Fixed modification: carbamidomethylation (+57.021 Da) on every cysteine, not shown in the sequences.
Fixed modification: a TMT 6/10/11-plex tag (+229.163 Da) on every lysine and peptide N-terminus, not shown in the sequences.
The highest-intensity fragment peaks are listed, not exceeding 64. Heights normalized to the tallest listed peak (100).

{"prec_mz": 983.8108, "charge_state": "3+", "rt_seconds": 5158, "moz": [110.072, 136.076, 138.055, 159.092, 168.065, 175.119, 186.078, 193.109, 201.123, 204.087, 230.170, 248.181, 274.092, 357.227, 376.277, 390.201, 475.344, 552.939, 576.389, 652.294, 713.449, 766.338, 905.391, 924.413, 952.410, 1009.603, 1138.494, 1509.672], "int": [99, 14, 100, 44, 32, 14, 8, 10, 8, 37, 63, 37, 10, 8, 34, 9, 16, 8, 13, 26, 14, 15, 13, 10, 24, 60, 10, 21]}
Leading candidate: CFDNWWLEEYHMPAQHTVK (99%)
Modified residues: only the fixed ones | Theoretical neutral mass: 2948.4144 Da | Bond coverage: 12 of 18 | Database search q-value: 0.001 | Measured neutral mass: 2948.411 Da | Order not fixed by the main ion series: F2-D3, L7-E9, Y10-H11, P13-Q15
Peak labels: 110.072: imm H; 136.076: imm Y; 159.092: imm W; 201.123: TV internal; 230.170: whole tag; 357.227: y4^2; 376.277: y1; 390.201: b1; 475.344: y2; 576.389: y3; 652.294: b3; 713.449: y4; 766.338: b4; 905.391: b11^2; 952.410: b5; 1009.603: y7; 1138.494: b6; 1509.672: b9

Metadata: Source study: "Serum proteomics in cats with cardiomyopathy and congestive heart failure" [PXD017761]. Biological source: Felis catus. The study looks for serum protein biomarkers of feline primary cardiomyopathy with congestive heart failure. Serum from cats with cardiomyopathy and congestive heart failure, cats with asymptomatic cardiomyopathy and healthy cats was compared by TMT-based quantitative proteomics. Each run is a TMT sixplex pool of five samples plus a pooled internal standard. Experimental condition: material: serum. Proteolysis was carried out with trypsin. Acquired on Q Exactive.